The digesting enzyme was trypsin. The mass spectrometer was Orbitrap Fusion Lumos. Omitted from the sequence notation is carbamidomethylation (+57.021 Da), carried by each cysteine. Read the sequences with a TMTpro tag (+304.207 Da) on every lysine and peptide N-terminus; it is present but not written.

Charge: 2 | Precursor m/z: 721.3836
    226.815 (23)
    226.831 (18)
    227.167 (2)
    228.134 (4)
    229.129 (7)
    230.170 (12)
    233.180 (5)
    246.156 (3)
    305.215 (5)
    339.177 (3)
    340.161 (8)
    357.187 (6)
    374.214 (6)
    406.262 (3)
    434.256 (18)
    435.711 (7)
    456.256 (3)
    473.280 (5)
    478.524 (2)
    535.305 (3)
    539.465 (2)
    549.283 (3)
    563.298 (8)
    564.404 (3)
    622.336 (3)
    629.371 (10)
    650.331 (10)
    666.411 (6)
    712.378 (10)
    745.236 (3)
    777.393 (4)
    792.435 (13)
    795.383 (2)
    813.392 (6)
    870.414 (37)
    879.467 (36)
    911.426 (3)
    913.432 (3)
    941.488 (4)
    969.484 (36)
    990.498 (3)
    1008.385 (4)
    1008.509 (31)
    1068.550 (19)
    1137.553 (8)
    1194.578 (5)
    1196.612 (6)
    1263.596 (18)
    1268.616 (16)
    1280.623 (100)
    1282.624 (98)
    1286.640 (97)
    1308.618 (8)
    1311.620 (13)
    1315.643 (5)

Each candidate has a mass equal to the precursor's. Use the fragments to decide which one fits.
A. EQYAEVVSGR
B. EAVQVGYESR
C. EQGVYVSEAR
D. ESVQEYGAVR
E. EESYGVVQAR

Best fit: E
Totals of matched b and y ions: 2 for A, 2 for B, 4 for C, 2 for D and 15 for E.

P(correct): 99%
Peaks accounted for: y2 246.16 | y3 374.21 | y4 473.28 | y6 629.37 | y7 792.44 | y8 879.47 | y9 1008.51 | b1 434.26 | b2 563.30 | b3 650.33 | b4 813.39 | b5 870.41 | b6 969.48 | b7 1068.55 | b8 1196.61 | y2-NH3 229.13 | y3-NH3 357.19 | y4-NH3 456.26 | y9-H2O 990.50 | b4-H2O 795.38 | a1 406.26 | a2 535.31 | a3 622.34 | a6 941.49 | p-H2O^2 712.38 | cleaved tag 305.22